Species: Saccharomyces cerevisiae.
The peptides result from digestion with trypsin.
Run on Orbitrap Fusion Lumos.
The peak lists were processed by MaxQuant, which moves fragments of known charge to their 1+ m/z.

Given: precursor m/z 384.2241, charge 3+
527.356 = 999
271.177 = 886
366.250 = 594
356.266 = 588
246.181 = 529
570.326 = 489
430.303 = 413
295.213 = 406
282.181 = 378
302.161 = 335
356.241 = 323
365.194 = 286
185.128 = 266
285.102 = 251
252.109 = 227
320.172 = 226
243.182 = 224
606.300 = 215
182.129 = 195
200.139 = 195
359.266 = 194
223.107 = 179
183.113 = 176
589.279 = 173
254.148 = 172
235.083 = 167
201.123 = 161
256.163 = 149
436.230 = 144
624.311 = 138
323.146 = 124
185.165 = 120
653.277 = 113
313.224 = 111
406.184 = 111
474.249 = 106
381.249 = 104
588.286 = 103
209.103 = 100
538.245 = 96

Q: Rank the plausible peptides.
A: LNHATSPAIVK - confident, 99%

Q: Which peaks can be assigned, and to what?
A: 246.181: y2 +VK, 359.266: y3 +I, 430.303: y4 +A, 527.356: y5 +P, 365.194: b3 +LNH, 436.230: b4 +A, 624.311: b6 +TS, 606.300: b6-H2O, 200.139: a2, 282.181: int(PAI), 323.146: int(NHA), 381.249: int(PAIV)